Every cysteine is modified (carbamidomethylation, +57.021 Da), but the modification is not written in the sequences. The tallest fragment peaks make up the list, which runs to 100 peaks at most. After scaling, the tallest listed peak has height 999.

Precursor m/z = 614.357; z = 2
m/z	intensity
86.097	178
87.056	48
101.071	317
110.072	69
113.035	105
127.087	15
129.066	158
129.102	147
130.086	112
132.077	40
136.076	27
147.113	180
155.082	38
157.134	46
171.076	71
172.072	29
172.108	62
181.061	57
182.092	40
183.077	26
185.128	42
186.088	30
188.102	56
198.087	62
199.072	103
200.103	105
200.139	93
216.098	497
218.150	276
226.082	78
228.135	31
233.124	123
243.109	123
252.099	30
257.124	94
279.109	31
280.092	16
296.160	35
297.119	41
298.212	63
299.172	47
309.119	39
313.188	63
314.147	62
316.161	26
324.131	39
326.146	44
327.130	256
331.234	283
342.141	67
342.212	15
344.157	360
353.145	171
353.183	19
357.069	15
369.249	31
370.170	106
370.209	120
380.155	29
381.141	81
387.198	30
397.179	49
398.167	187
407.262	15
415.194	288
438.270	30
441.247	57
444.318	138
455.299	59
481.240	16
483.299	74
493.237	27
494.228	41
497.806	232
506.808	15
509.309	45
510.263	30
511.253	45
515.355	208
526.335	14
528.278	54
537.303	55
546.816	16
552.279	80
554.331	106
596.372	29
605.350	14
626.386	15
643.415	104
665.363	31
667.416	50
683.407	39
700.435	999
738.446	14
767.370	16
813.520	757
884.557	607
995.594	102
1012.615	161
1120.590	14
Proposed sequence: TNQALGQALLAK
Confidence: 0.55
Not ruled out: TNQALGQAILAK, 0.40
Annotation, assuming the first: 700.44 is y7 | 813.52 is y8 | 884.56 is y9 | 216.10 is b2 | 344.16 is b3 | 101.07 is imm. Q | 415.19 is b4 | 331.23 is y3 | 218.15 is y2 | 327.13 is b3-17 | 515.36 is y5 | 398.17 is b4-17 | 147.11 is y1 | 86.10 is imm. L/I | 1012.62 is y10 | 129.10 is y1-18 | 444.32 is y4 | 243.11 is internal-NQ | 370.21 is internal-QALG | 130.09 is y1-17 | 200.10 is internal-QA | 643.42 is y6 | 199.07 is b2-17 | 995.59 is y10-17 | 257.12 is internal-GQA | 200.14 is y2-18 | 313.19 is internal-QAL | 298.21 is internal-ALL | 314.15 is internal-NQA | 172.11 is internal-QA-28 | 198.09 is b2-18 | 188.10 is a2 | 528.28 is b5 | 397.18 is b4-18 | 87.06 is imm. N | 299.17 is internal-LGQ | 157.13 is internal-AL-28 | 511.25 is b5-17 | 326.15 is b3-18 | 185.13 is internal-AL | 683.41 is y7-17 | 369.25 is internal-ALLA | 186.09 is internal-GQ | 387.20 is a4 | 510.26 is b5-18 | 316.16 is a3 | 767.37 is b8-17 | 626.39 is y6-17 | 506.81 is y10(2+) | 342.21 is y7-17(2+) | 407.26 is y8(2+) | 605.35 is precursor-18(2+)

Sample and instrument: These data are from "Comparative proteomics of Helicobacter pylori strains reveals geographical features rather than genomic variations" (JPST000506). Conditions of this sample: organism: Helicobacter pylori. Digestion was done with trypsin.